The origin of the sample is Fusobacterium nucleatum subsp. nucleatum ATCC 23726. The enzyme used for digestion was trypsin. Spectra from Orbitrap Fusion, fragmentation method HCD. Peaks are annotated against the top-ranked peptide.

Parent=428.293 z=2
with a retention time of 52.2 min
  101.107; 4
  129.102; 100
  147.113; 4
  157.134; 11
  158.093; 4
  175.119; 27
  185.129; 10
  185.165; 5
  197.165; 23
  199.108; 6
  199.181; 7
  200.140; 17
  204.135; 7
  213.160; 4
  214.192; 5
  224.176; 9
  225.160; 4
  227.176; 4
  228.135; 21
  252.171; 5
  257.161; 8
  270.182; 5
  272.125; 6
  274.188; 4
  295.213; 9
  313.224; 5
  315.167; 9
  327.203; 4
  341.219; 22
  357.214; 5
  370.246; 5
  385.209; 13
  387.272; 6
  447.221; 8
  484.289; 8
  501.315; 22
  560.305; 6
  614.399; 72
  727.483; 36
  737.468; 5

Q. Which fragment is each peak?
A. {"a1": 101.107, "y1-NH3": 158.093, "y1": 175.119, "a2": 214.192, "b2-H2O": 224.176, "b2-NH3": 225.160, "y2-NH3": 257.161, "y2": 274.188, "int NLV": 327.203, "int IIN": 341.219, "y3-NH3": 370.246, "y3": 387.272, "y4-NH3": 484.289, "y4": 501.315, "y5": 614.399, "y6": 727.483}

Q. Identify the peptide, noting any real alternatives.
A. KIINLVR (prob. 0.99)

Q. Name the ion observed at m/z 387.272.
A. The peak at m/z 387.272 is the ion y3, which here means the last 3 residues (LVR), charge 1+.

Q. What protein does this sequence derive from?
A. Beta-eliminating lyase (tnaA, D5RF17), residues 101 to 107.